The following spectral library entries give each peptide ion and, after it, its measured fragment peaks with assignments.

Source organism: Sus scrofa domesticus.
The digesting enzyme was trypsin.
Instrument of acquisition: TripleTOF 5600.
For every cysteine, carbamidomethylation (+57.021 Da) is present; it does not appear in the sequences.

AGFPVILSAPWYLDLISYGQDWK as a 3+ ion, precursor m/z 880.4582
- 1337.682 | 16 "y11",
- 1302.691 | 6 "b12",
- 1255.664 | 11,
- 1224.583 | 28 "y10",
- 1139.613 | 11 "b11",
- 1109.567 | 14 "y9",
- 1059.543 | 7,
- 1027.556 | 7,
- 996.477 | 40 "y8",
- 946.471 | 9,
- 928.481 | 5,
- 892.440 | 6 "y14 2+",
- 883.393 | 100 "y7",
- 865.389 | 6 "y7-H2O",
- 864.495 | 7,
- 856.490 | 14 "b9",
- 838.479 | 12 "b9-H2O",
- 833.381 | 7,
- 796.365 | 36 "y6",
- 788.394 | 5 "internal-PWYLDL",
- 785.457 | 7 "b8",
- 700.336 | 6,
- 698.423 | 15 "b7",
- 675.312 | 34 "internal-PWYLD",
- 670.429 | 9 "a7",
- 633.301 | 34 "y5",
- 587.259 | 7,
- 585.341 | 16 "b6",
- 581.363 | 7 "internal-PVILSA",
- 576.279 | 7 "y4",
- 563.358 | 6,
- 560.292 | 7,
- 557.344 | 8 "a6",
- 551.214 | 7,
- 514.279 | 4,
- 472.254 | 12 "b5",
- 464.181 | 6 "internal-YGQD",
- 450.273 | 6,
- 448.216 | 12 "y3",
- 447.201 | 11 "internal-PWY",
- 444.263 | 7 "a5",
- 442.216 | 4,
- 438.268 | 5,
- 423.292 | 8,
- 392.181 | 9 "internal-YLD",
- 373.186 | 7 "b4",
- 333.192 | 23 "y2",
- 316.161 | 4 "y2-NH3",
- 310.211 | 11 "internal-PVI",
- 301.114 | 8 "internal-GQD",
- 284.140 | 19 "internal-PW",
- 284.086 | 6,
- 276.136 | 4 "b3",
- 256.143 | 11 "internal-PW-CO",
- 251.101 | 4 "internal-SY",
- 240.230 | 5,
- 229.119 | 7 "internal-LD",
- 223.106 | 6 "internal-SY-CO",
- 197.128 | 12 "internal-PV",
- 169.133 | 7 "internal-PV-CO",
- 159.094 | 5 "Imm-W",
- 136.077 | 15 "Imm-Y",
- 129.104 | 4 "y1-H2O",
- 120.079 | 12 "Imm-F"
Certainty: 0.99

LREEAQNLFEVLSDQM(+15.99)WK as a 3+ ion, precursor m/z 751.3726
- 1343.705 | 3,
- 1329.674 | 37 "b11",
- 1301.690 | 6 "a11",
- 1298.619 | 22 "y10",
- 1234.593 | 7,
- 1230.603 | 62 "b10",
- 1213.580 | 4 "b10-NH3",
- 1202.598 | 17,
- 1151.546 | 30 "y9",
- 1134.528 | 5 "y9-NH3",
- 1101.578 | 11,
- 1101.561 | 19 "b9",
- 1087.539 | 9 "y9-CH4SO",
- 1084.544 | 6 "b9-NH3",
- 1073.565 | 9 "a9",
- 1055.544 | 10,
- 1023.514 | 11,
- 1022.490 | 32 "y8",
- 1003.484 | 4,
- 958.508 | 13,
- 954.496 | 90 "b8",
- 937.459 | 7 "b8-NH3",
- 926.498 | 27 "a8",
- 923.429 | 48 "y7",
- 859.434 | 28 "y7-CH4SO",
- 841.414 | 100 "b7",
- 824.393 | 13 "b7-NH3",
- 813.430 | 10,
- 810.339 | 88 "y6",
- 792.331 | 6 "y6-H2O",
- 746.352 | 30,
- 727.377 | 21 "b6",
- 723.317 | 21 "y5",
- 709.348 | 6,
- 665.341 | 11 "b11 2+",
- 659.323 | 10,
- 616.324 | 11,
- 615.813 | 15 "b10 2+",
- 608.288 | 14 "y4",
- 607.313 | 5,
- 599.312 | 21 "b5",
- 591.250 | 16 "y4-NH3",
- 527.267 | 5,
- 480.231 | 10 "y3",
- 478.160 | 6 "internal-SDQM(+15.99)",
- 421.209 | 17 "b7 2+",
- 416.222 | 4,
- 376.182 | 5,
- 364.197 | 4 "b6 2+",
- 333.194 | 12 "y2",
- 331.125 | 10 "internal-SDQ",
- 306.127 | 4,
- 294.179 | 4,
- 277.117 | 13 "internal-FE",
- 249.124 | 4 "internal-FE-CO",
- 229.121 | 6,
- 213.156 | 4,
- 201.118 | 5,
- 200.139 | 5,
- 200.101 | 3 "internal-AQ",
- 185.164 | 5,
- 159.092 | 4 "Imm-W",
- 129.097 | 3,
- 120.080 | 22 "Imm-F"
Certainty: 0.99

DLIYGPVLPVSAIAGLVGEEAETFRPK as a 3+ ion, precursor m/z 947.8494
- 2500.374 | 37 "y24",
- 2337.283 | 49 "y23",
- 2280.260 | 46 "y22",
- 2084.156 | 28 "y20",
- 1971.065 | 64 "y19",
- 1432.750 | 100 "y13",
- 1388.745 | 9,
- 1375.722 | 23 "y12",
- 1262.642 | 41 "y11",
- 1245.603 | 10 "y11-NH3",
- 1177.577 | 10,
- 1170.639 | 8,
- 1163.571 | 96 "y10",
- 1113.602 | 11,
- 1106.547 | 13 "y9",
- 1037.542 | 17,
- 1035.461 | 9,
- 1004.469 | 9,
- 987.036 | 12,
- 977.509 | 20 "y8",
- 970.562 | 10,
- 905.556 | 9,
- 888.466 | 9,
- 873.510 | 9,
- 848.472 | 20 "y7",
- 841.432 | 10,
- 834.489 | 9,
- 777.424 | 14 "y6",
- 758.398 | 13 "b7",
- 709.416 | 9,
- 695.413 | 8,
- 648.380 | 18 "y5",
- 596.345 | 15,
- 562.286 | 11 "b5",
- 539.314 | 13,
- 534.292 | 13 "a5",
- 530.299 | 20,
- 502.301 | 23,
- 485.284 | 13,
- 468.284 | 17 "internal-PVSAI",
- 449.202 | 18 "internal-AETF",
- 440.284 | 10,
- 417.215 | 16 "internal-YGPV",
- 389.220 | 15 "y6 2+",
- 367.233 | 13 "internal-GPVL",
- 355.197 | 26 "internal-PVSA",
- 342.202 | 37 "b3",
- 339.237 | 11,
- 337.189 | 16,
- 336.120 | 17,
- 318.138 | 9,
- 310.215 | 12 "internal-PVL",
- 284.162 | 13 "internal-PVS",
- 278.186 | 9,
- 277.178 | 18,
- 254.151 | 24 "internal-GPV",
- 249.162 | 10,
- 244.167 | 10 "y2",
- 229.119 | 72 "b2",
- 226.156 | 13 "y2-H2O",
- 201.124 | 51 "a2",
- 197.128 | 23 "internal-PV",
- 169.133 | 19 "internal-PV-CO",
- 136.078 | 11 "Imm-Y"
Certainty: 0.99

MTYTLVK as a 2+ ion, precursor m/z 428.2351
- 869.508 | 3,
- 848.486 | 4,
- 821.398 | 2,
- 751.453 | 2,
- 742.398 | 4,
- 741.412 | 2,
- 734.398 | 6,
- 725.419 | 6,
- 724.427 | 100 "y6",
- 710.370 | 7,
- 706.403 | 3 "y6-H2O",
- 692.355 | 6,
- 623.379 | 91 "y5",
- 597.292 | 24,
- 570.799 | 8,
- 563.318 | 4,
- 542.278 | 11,
- 538.328 | 4,
- 509.308 | 3,
- 496.251 | 8,
- 460.309 | 10 "y4",
- 450.237 | 7,
- 432.225 | 5,
- 425.262 | 11,
- 419.234 | 13 "parent-H2O 2+",
- 418.264 | 16,
- 378.204 | 4 "internal-YTL",
- 369.206 | 9,
- 368.873 | 11,
- 366.559 | 6,
- 366.169 | 8,
- 360.190 | 4 "internal-YTL-H2O",
- 359.264 | 8 "y3",
- 322.137 | 5,
- 288.205 | 5,
- 265.115 | 6 "internal-TY",
- 246.178 | 4 "y2",
- 237.125 | 4 "internal-TY-CO",
- 233.095 | 22 "b2",
- 227.177 | 3,
- 205.100 | 13 "a2",
- 199.180 | 8,
- 185.162 | 4,
- 175.114 | 3,
- 171.113 | 3,
- 160.085 | 6,
- 136.075 | 4 "Imm-Y",
- 129.103 | 3 "y1-H2O",
- 104.052 | 20 "Imm-M"
Certainty: 0.99

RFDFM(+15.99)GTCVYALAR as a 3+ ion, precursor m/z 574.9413
- 1704.798 | 8,
- 1130.475 | 10 "b9",
- 1112.482 | 3,
- 1102.469 | 3,
- 1031.413 | 20 "b8",
- 1020.478 | 2,
- 1013.398 | 5 "b8-H2O",
- 1013.390 | 4,
- 1010.507 | 8 "y9",
- 1003.416 | 3 "a8",
- 967.423 | 3,
- 954.485 | 3,
- 940.390 | 14,
- 922.386 | 3,
- 871.380 | 17,
- 871.376 | 8 "b7",
- 853.371 | 11 "b7-H2O",
- 852.440 | 49 "y7",
- 843.392 | 6,
- 827.343 | 3,
- 825.373 | 8,
- 789.374 | 3,
- 779.393 | 3,
- 770.323 | 13 "b6",
- 763.353 | 2,
- 761.369 | 3,
- 713.311 | 29 "b5",
- 692.407 | 34 "y6",
- 649.299 | 5,
- 621.328 | 2,
- 593.342 | 100 "y5",
- 567.292 | 4,
- 566.272 | 31 "b4",
- 538.280 | 5 "a4",
- 511.730 | 3,
- 511.240 | 3,
- 497.240 | 3 "y9-NH3 2+",
- 493.205 | 4,
- 461.693 | 3,
- 461.212 | 3,
- 435.700 | 6,
- 430.276 | 32 "y4",
- 427.183 | 9 "b7-H2O 2+",
- 419.207 | 18 "b3",
- 413.247 | 3 "y4-NH3",
- 395.190 | 4,
- 385.668 | 4 "b6 2+",
- 363.945 | 3,
- 359.242 | 17 "y3",
- 301.918 | 2,
- 276.191 | 2,
- 246.157 | 6 "y2",
- 235.108 | 2 "internal-YA",
- 232.108 | 5,
- 229.128 | 3 "y2-NH3",
- 212.022 | 6,
- 210.027 | 6,
- 185.128 | 2 "internal-AL",
- 175.117 | 4 "y1",
- 158.090 | 2 "y1-NH3",
- 136.076 | 8 "Imm-Y",
- 133.043 | 5 "Imm-C(cam)",
- 131.081 | 4,
- 120.080 | 3 "Imm-F"
Certainty: 0.99